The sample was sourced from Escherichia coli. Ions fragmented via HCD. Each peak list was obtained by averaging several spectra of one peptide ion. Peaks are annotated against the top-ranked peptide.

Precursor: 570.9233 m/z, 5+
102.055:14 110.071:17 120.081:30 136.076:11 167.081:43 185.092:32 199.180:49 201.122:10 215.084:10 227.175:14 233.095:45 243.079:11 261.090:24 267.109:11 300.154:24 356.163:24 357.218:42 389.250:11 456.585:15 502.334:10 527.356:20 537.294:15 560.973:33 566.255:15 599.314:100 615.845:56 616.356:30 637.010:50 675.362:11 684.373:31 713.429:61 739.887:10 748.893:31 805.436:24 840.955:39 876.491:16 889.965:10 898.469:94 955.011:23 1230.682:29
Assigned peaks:
120.081 → immonium F
300.154 → b3
527.356 → y5
110.071 → immonium H
102.055 → immonium E
Call: IGELVSVHVIPRPHGDLEEVFPIGLK
Estimated confidence: 60%